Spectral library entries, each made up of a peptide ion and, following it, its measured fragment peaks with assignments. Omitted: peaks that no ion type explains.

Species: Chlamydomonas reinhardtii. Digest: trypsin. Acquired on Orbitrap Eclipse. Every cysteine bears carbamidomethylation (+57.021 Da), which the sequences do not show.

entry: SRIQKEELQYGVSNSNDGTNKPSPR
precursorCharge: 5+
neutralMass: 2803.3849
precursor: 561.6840
Peak m/z	RA	assignment
202.082	14.8	internal-SN
428.735	29.3	y8++
444.902	22.8	b11+++
456.257	56.5	y4
485.283	22.6	b4
486.249	37.9	y9++
506.936	25.1	b13+++
543.271	18.4	y10++
556.806	39.9	b9++
558.082	17.3	p-H2O^5
558.283	27.0	p-NH3^5
558.481	26.5	p-NH3^5 M+1
558.681	26.7	p-NH3^5 M+2
586.787	81.3	y11++
635.296	20.2	y12-NH3++
638.336	18.2	b10++
643.807	56.6	y12++
657.843	13.7	b11-H2O++
658.339	16.3	b11-NH3++
666.849	79.2	b11++
678.812	64.3	y13-NH3++
687.324	100.0	y13++
716.383	19.3	b12++
765.371	12.7	y15++
799.443	10.8	y7
END
Est. probability: 99%

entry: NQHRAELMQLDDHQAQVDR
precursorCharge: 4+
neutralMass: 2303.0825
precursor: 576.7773
Peak m/z	RA	assignment
175.119	46.0	y1
226.082	20.9	b2-NH3
243.109	18.4	b2
368.678	25.2	b6++
389.214	13.8	y3
425.220	43.2	b7++
427.218	40.5	y7++
484.731	62.6	y8++
517.272	20.9	y4
554.769	19.9	b9++
572.523	40.9	p-NH3++++
572.773	96.3	p-NH3++++ M+1
573.023	74.0	p-NH3++++ M+2
588.310	100.0	y5
598.786	31.5	y10++
599.288	34.1	y10++ M+1
654.305	23.6	y11-NH3++
654.805	30.0	y11-NH3++ M+1
662.816	26.2	y11++
668.826	16.3	b11++
669.326	25.6	b11++ M+1
688.000	43.6	y17+++
716.368	55.9	y6
726.339	14.6	b12++
728.338	26.0	y12++
728.837	32.3	y12++ M+1
736.348	20.0	b6
849.431	17.6	b7
1083.482	16.1	y9
END
Est. probability: 99%

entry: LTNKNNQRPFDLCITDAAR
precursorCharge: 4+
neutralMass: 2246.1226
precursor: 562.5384
Peak m/z	RA	assignment
175.119	8.6	y1
187.144	4.8	a2
215.139	7.6	b2
267.137	6.8	y5++
317.193	31.2	y3
360.155	4.3	internal-PFD
432.220	40.8	y4
485.265	4.0	b8++
533.268	100.0	y5
558.035	8.6	p-H2O++++
558.285	10.5	p-NH3++++
558.536	11.4	p-NH3++++ M+1
605.977	8.9	b15+++
646.352	38.0	y6
655.834	4.5	b11-H2O++
656.330	6.6	b11-NH3++
664.839	52.7	b11++
712.871	4.8	b12-NH3++
721.381	41.8	b12++
792.887	8.0	b13-NH3++
801.396	48.2	b13++
806.382	9.0	y7
857.937	9.1	b14++
END
Est. probability: 99%

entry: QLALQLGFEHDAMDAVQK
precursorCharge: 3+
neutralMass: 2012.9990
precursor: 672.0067
Peak m/z	RA	assignment
214.155	16.5	a2
225.124	5.3	b2-NH3
242.150	12.5	b2
257.161	5.2	y2-H2O
275.171	8.5	y2
296.161	5.6	b3-NH3
313.187	14.0	b3
409.245	8.6	b4-NH3
445.278	7.2	y4
507.737	6.2	y9++
537.303	6.2	b5-NH3
666.003	72.4	p-H2O+++
666.338	100.0	p-NH3+++
674.303	26.6	y12++
730.845	31.5	y13++
776.367	9.0	b14-H2O++
785.869	4.7	y14-H2O++
786.363	16.4	y14-NH3++
794.875	14.2	y14++
795.376	16.4	y14++ M+1
812.384	8.3	b15-NH3++
851.418	10.1	y15++
851.917	12.3	y15++ M+1
877.408	4.6	y8
886.935	23.3	y16++
1014.467	6.9	y9
END
Est. probability: 99%